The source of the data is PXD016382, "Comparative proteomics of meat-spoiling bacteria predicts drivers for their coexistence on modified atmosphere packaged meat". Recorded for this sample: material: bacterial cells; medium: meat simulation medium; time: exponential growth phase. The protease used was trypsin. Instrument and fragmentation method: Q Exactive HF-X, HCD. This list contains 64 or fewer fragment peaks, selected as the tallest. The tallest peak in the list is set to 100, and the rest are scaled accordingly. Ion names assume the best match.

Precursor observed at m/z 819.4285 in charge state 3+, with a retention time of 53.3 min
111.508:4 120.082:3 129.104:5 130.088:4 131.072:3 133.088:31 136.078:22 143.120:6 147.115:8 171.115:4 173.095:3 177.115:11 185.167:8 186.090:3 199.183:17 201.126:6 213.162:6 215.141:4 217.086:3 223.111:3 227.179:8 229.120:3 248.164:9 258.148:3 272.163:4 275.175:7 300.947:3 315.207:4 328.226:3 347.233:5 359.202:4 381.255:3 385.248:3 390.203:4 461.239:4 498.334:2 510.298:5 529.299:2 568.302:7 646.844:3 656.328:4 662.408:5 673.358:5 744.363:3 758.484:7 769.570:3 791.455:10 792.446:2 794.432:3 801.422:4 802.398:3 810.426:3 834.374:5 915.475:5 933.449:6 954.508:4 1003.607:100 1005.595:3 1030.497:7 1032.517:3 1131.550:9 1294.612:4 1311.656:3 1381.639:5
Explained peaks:
147.115: y1
315.207: y3
834.374: y7
933.449: y8
1032.517: y9
744.363: b6
954.508: b8
1311.656: b11
656.328: b11++
129.104: y1-H2O
130.088: y1-NH3
201.126: y2-NH3
223.111: y4-NH3++
120.082: b2-H2O++
Top hit: KQETQEPLLEDLVVNEEM[Oxidation]PAK, probability 90%
Elemental formula: C105H174N26O39S
Mass error: +19.7 ppm
Share of listed intensity explained: 14%
Bonds covered: 8 of 20
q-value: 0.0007
From protein: RNA-binding protein KhpB (khpB, A0A7Z8CZI5)
Protein's organism: Carnobacterium divergens
Neutral mass: 2455.264 Da
Order not shown by the fragments: K1-E6, P7-L8, L9-D11, N15-M18, P19-A20
Apparently also in the isolation window: IITAVSGLTGYSYTDNQYYVTK (3+, m/z 819.76): b2 227.179, y2 248.164, b3 328.226, y3 347.233, b5 498.334, y4 510.298, y6 801.422, y7 915.475, y8 1030.497, y9 1131.550, y10 1294.612, y11 1381.639